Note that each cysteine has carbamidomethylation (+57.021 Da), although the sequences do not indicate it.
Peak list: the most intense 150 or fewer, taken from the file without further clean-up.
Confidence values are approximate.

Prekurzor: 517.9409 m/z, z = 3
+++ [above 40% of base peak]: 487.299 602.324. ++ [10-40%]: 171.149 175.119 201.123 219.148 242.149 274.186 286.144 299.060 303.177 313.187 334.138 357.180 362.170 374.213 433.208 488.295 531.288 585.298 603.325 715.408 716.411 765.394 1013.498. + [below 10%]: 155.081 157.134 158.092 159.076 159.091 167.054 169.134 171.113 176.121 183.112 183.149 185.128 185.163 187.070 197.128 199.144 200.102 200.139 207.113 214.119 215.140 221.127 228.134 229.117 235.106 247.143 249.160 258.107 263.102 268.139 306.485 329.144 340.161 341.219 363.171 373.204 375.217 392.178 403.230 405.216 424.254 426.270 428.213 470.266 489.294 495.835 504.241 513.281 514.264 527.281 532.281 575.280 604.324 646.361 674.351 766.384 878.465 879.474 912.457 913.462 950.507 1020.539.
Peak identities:
- y1 +R, 175.119
- y2 +Q, 303.177
- y3 +A, 374.213
- y4 +I, 487.299
- y5 +D, 602.324
- y6 +L, 715.408
- y7 +Y, 878.465
- y9 +AA, 1020.539
- b2 +VF, 247.143
- b3 +D, 362.170
- b4 +A, 433.208
- b5 +V, 532.281
- b7 +AA, 674.351
- b9 +YL, 950.507
- y1-NH3, 158.092
- y4-NH3, 470.266
- b5-H2O, 514.264
- b6-H2O, 585.298
- a2, 219.148
- a4, 405.216
- int. IA-CO, 157.134
- int. DA-CO, 159.076
- int. AV, 171.113
- int. IA, 185.128
- int. DA, 187.070
- int. AQ, 200.102
- int. LD-CO, 201.123
- int. AY-CO, 207.113
- int. LD, 229.117
- int. AY, 235.106
- int. AVA, 242.149
- int. FD, 263.102
- int. IAQ, 313.187
- int. FDA, 334.138
- int. YLD, 392.178
- int. DIAQ, 428.213
- y1 iso1, 176.121
- b3 iso1, 363.171
- y3 iso1, 375.217
- y5 iso1, 603.325
- y5 iso2, 604.324
- y6 iso1, 716.411
- y7 iso1, 879.474
Sequence: VFDAVAAYLDIAQR
Certainty: 0.99
Elemental formula: C71H110N18O21
Monoisotopic mass: 1550.8093 Da
Share of listed intensity explained: 68%
Cleavages seen: 11 of 13
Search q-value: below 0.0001
Protein: Oxidoreductase, aldo/keto reductase family (SPO1433, Q5LTI1)
Position in protein: 273-286
Species: Ruegeria pomeroyi
Neutral mass: 1550.801 Da
Order not fixed by the main ion series: V1-F2

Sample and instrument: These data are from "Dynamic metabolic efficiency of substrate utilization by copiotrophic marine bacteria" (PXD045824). Species listed for the study: Alteromonas macleodii and Ruegeria pomeroyi DSS-3. Conditions of this sample: strain: DSS-3; material: cells; medium: acetate. Protein cleavage by trypsin. These spectra were measured on Orbitrap Fusion.